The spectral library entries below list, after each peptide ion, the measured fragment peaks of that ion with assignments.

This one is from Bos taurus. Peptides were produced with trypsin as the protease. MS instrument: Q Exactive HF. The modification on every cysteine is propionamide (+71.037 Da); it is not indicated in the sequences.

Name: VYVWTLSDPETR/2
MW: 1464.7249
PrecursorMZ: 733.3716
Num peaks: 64
101.071 7
110.072 8
120.081 22
127.087 12
129.102 22
130.065 6
130.087 11
136.076 34 imm Y
147.113 20
155.081 14
157.134 10
159.092 20 imm W
159.114 6
175.119 13 y1
185.129 22
185.165 9
187.144 11 int. TL-CO
201.124 10 int. LS
212.101 7
213.085 5 int. DP
213.160 11
215.139 15 int. TL
219.149 16
226.120 9
230.113 7
235.144 55 a2
244.165 6
247.144 16
249.099 6
254.149 6
263.139 100 b2
272.170 9
276.167 13 y2
284.198 13
286.154 9 int. VW
299.171 7
303.577 11
307.562 6
355.198 7
362.207 15 b3
418.271 7
502.263 96 y4
539.244 6
550.818 29
579.334 9
617.296 6 y5
638.292 10
701.364 6
704.320 29 y6
751.376 10
752.423 8
817.401 29 y7
818.416 10
833.476 24
863.468 8
918.448 46 y8
965.457 6
1003.563 8
1052.498 22
1100.629 15
1104.535 51 y9
1157.645 11
1183.534 16
1203.597 16 y10
How sure: 99%

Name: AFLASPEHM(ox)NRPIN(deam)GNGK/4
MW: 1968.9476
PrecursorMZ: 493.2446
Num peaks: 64
147.113 5 y1
157.134 19 int. LA-CO
159.077 6 int. AS
185.128 26 int. LA
191.118 100 a2
199.107 4 int. PE-CO
201.123 7
204.134 7 y2
212.975 4
215.139 4
219.113 36 b2
227.102 5 int. PE
233.165 14
254.148 3 int. LAS-H2O
272.161 7 int. LAS
296.123 4
332.195 5 b3
347.192 4
375.199 18 y4
397.539 4
401.723 9
418.872 6 y11 3+
472.903 17
485.756 3 y9 2+
488.565 5
490.225 9 y5
496.581 3
501.917 10
502.248 10
505.241 3
517.306 5
517.580 5
523.246 28 y14 3+
526.570 4
526.908 5
527.270 4
540.923 9
546.925 9 y15 3+
547.252 4
555.241 3 int. HM(ox)NR
559.271 5 y10 2+
563.287 3
584.619 9 y16 3+
595.804 8 y11-CH4SO 2+
627.801 19 y11 2+
634.350 4
645.350 6
651.311 4
683.318 5 y12-H2O 2+
692.328 7 y12 2+
700.350 6
700.840 3
708.853 18 y13-CH4SO 2+
731.842 4 y13-H2O 2+
740.851 25 y13 2+
744.407 4
752.364 11 y14-CH4SO 2+
755.842 3
758.435 6
784.368 18 y14 2+
787.884 4 y15-CH4SO 2+
819.885 6 y15 2+
871.429 3
970.512 5 y9
How sure: 95%